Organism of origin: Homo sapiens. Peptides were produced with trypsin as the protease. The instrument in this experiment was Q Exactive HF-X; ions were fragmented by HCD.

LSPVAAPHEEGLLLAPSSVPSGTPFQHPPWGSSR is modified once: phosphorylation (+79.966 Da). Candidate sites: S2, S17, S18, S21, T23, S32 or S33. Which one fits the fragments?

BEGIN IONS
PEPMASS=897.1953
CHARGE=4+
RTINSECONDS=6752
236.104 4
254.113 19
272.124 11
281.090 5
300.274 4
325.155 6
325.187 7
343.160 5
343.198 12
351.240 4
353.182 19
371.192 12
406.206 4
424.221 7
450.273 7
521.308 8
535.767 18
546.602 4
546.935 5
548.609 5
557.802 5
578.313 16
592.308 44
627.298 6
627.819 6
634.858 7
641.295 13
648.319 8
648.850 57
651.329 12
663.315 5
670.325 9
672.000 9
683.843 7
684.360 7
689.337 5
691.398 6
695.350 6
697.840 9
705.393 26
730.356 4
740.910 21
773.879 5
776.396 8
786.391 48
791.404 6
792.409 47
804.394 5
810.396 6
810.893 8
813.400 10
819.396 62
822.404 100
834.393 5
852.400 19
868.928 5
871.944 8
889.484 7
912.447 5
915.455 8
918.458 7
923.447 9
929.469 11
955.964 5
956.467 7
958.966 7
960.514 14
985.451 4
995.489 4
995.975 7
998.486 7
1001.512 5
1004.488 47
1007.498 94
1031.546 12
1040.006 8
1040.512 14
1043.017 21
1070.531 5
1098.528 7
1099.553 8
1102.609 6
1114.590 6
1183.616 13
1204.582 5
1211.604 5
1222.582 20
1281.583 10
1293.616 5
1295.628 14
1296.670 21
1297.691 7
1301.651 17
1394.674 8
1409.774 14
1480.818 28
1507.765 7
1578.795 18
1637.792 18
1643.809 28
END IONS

The answer is S2, corresponding to LS[Phospho]PVAAPHEEGLLLAPSSVPSGTPFQHPPWGSSR. Ion(s) b12++ at 641.295, y19++ at 1004.488 and b15 at 1578.795: match for S2, no match for S17. For b12++ at 641.295, y19++ at 1004.488 and b15 at 1578.795, S2 gives a match and placement on S18 gives none. Localization to S2 is in line with y15++ at 819.396, y19++ at 1004.488 and y15 at 1637.792; localization to S21 is not.

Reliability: secure
Annotation:
819.396	y15++
648.850	b13-H3PO4++
786.391	y7
1004.488	y19++
592.308	b12-H3PO4++
1480.818	b15-H3PO4
705.393	b14-H3PO4++
740.910	b15-H3PO4++
254.113	PSS-H2O internal
535.767	b11-H3PO4++
1637.792	y15
1578.795	b15
1040.512	y20++ isotope
1409.774	b14-H3PO4
1295.628	y11
1183.616	b12-H3PO4
641.295	b12++
371.192	PSSV internal
272.124	PSS internal
1281.583	b12
697.840	b13++
923.447	y8
1040.006	y20++
521.308	b6-H3PO4
1394.674	b13
648.319	y11++
810.893	y15-H2O++ isotope
995.975	y19-NH3++
1507.765	b14
450.273	b5-H3PO4
956.467	y18++ isotope
810.396	y15-H2O++
281.090	b2
868.928	y16++
1070.531	b11-H3PO4
955.964	y18++
546.935	y15+++ isotope
343.160	APSS internal
912.447	y17++
663.315	PHEEGL internal
689.337	y6
995.489	y19-H2O++
406.206	y4
546.602	y15+++